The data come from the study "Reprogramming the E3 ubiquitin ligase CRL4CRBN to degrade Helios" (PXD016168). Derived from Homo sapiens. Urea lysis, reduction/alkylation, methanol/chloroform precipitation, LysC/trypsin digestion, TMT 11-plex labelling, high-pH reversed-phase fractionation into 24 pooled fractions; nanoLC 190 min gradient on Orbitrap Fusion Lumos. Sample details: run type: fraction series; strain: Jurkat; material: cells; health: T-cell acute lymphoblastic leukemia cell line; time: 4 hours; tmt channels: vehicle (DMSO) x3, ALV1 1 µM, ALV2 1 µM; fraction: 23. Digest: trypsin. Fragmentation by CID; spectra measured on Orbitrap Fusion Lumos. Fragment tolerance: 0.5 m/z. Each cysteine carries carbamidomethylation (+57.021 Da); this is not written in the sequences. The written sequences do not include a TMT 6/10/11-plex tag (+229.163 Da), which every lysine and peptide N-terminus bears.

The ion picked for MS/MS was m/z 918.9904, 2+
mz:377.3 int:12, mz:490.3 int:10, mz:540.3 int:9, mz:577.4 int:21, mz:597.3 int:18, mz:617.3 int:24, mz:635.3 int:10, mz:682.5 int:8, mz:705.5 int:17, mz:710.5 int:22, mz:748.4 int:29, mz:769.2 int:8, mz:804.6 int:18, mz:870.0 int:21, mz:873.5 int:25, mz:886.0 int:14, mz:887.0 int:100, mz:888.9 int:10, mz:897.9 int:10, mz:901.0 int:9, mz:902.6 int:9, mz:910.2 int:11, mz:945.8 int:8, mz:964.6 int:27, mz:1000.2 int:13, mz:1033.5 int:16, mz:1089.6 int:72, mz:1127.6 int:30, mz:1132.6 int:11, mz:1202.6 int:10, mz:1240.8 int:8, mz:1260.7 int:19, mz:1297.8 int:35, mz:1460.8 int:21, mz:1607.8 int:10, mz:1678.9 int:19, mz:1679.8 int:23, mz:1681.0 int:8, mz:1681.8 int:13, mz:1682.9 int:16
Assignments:
- b1, 377.3
- y3, 490.3
- b2, 540.3
- y4, 577.4
- b3, 597.3
- a4, 682.5
- y5, 705.5
- b4, 710.5
- y6, 804.6
- b5, 873.5
- precursor-H2O++, 910.2
- y7, 964.6
- b6, 1033.5
- y8, 1127.6
- b7, 1132.6
- y9, 1240.8
- b8, 1260.7
- y10, 1297.8
- y11, 1460.8
Assignment: FYGLYCVQSGGK (confidence 99%)
Mods: only the fixed ones | Molecular formula: C79[13C]8H131N17[15N]2O22S | Calculated monoisotopic mass: 1835.9646 Da | Mass error: +0.9 ppm | Backbone bonds with an ion: 9 of 11 | Source protein: Phosphatidylinositol 4-phosphate 5-kinase type-1 gamma (PIP5K1C, O60331) | Taxon: Homo sapiens | Precursor neutral mass: 1835.966 Da | Order not shown by the fragments: G10-K12